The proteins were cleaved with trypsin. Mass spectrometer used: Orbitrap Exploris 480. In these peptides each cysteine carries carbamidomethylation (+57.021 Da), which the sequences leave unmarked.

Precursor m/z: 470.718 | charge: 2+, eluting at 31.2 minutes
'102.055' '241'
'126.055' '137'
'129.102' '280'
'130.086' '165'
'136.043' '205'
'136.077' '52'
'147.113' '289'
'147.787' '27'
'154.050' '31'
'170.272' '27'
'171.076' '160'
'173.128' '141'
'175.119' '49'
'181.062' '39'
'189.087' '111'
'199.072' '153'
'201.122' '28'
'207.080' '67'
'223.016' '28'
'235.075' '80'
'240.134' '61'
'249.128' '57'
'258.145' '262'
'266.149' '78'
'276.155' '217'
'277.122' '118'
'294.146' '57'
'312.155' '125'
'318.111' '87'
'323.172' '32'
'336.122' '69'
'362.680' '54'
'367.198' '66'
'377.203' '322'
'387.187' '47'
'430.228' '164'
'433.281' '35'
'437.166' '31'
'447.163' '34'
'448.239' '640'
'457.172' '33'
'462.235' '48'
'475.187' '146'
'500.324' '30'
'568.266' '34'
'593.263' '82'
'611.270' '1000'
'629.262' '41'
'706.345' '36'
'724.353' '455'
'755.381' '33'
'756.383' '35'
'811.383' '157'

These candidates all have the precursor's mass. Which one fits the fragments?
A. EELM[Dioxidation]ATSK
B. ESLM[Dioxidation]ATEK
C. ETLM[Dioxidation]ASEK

Answer: B

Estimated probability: 0.90
Explained peaks: 102.06 = a1 | 129.10 = y1-H2O | 130.09 = y1-NH3 | 147.11 = y1 | 173.13 = internal-SL-CO | 189.09 = a2 | 199.07 = b2-H2O | 201.12 = internal-SL | 207.08 = internal-M[Dioxidation]A-CO | 235.08 = internal-M[Dioxidation]A | 249.13 = internal-LM[Dioxidation]-CO | 258.15 = y2-H2O | 276.16 = y2 | 277.12 = internal-LM[Dioxidation] | 312.16 = b3-H2O | 318.11 = internal-M[Dioxidation]AT-H2O | 336.12 = internal-M[Dioxidation]AT | 362.68 = y6^2+ | 377.20 = y3 | 430.23 = y4-H2O | 448.24 = y4 | 475.19 = b4-H2O | 593.26 = y5-H2O | 611.27 = y5 | 706.35 = y6-H2O | 724.35 = y6 | 811.38 = y7